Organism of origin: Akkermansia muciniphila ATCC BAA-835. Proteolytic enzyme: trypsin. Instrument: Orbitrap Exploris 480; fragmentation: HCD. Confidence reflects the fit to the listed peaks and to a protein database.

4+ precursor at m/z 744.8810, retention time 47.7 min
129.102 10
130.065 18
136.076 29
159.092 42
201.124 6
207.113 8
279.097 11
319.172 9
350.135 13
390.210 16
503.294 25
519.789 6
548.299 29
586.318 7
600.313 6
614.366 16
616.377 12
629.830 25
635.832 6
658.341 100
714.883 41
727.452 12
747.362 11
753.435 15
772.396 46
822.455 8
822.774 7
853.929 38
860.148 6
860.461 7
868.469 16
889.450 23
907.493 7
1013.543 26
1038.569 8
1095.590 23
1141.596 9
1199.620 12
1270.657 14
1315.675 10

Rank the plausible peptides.
KSVWILGGDGWAYDIGYGGLDHILASGR - 99%

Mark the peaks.
136.076: Imm-Y | 159.092: Imm-W | 279.097: int(YD) | 319.172: y3 | 350.135: int(AYD) | 390.210: y4 | 503.294: y5 | 519.789: y10^2 | 548.299: y11^2 | 600.313: b11^2 | 614.366: b5 | 616.377: y6 | 629.830: y12^2 | 635.832: b12^2 | 658.341: y13^2 | 714.883: y14^2 | 727.452: b6 | 753.435: y7 | 772.396: y15^2 | 853.929: y16^2 | 868.469: y8 | 889.450: y17^2 | 1013.543: b10 | 1038.569: y10 | 1095.590: y11 | 1199.620: b11 | 1270.657: b12 | 1315.675: y13

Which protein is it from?
Pyruvate flavodoxin/ferredoxin oxidoreductase domain protein (Amuc_0799, B2UQ98), residues 973 to 1000.